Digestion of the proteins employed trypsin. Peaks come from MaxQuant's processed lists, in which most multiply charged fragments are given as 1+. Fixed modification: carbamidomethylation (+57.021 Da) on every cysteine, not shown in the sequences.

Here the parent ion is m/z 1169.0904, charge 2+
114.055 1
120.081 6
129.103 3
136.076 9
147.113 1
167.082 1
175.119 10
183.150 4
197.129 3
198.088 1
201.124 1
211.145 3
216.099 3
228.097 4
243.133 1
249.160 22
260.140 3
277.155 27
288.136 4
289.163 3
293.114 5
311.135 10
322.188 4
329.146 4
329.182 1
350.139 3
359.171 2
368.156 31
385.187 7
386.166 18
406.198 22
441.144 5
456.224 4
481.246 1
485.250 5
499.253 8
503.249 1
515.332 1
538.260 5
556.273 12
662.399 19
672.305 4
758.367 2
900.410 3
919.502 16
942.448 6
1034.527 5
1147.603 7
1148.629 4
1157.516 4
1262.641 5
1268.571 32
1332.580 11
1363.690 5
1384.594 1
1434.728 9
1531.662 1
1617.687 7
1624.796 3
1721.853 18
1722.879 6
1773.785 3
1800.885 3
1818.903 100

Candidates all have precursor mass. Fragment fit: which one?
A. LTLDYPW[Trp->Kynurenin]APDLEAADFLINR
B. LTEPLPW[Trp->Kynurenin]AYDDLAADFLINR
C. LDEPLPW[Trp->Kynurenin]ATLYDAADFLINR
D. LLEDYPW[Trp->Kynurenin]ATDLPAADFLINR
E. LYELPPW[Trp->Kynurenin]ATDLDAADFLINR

Final answer: E, LYELPPW[Trp->Kynurenin]ATDLDAADFLINR.

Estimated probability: 90%
What each peak is: [(175.119, "y1"), (289.163, "y2"), (515.332, "y4"), (662.399, "y5"), (919.502, "y8"), (1034.527, "y9"), (1147.603, "y10"), (1262.641, "y11"), (1363.690, "y12"), (1434.728, "y13"), (1624.796, "y14"), (1721.853, "y15"), (1818.903, "y16"), (277.155, "b2"), (406.198, "b3"), (1800.885, "y16-H2O"), (249.160, "a2"), (183.150, "LP-CO internal"), (211.145, "LP internal"), (243.133, "EL internal"), (260.140, "PW[Trp->Kynurenin]-CO internal"), (288.136, "PW[Trp->Kynurenin] internal"), (293.114, "YE internal"), (359.171, "PW[Trp->Kynurenin]A internal"), (385.187, "PPW[Trp->Kynurenin] internal"), (456.224, "PPW[Trp->Kynurenin]A internal"), (503.249, "YELP internal"), (120.081, "imm. F"), (136.076, "imm. Y")]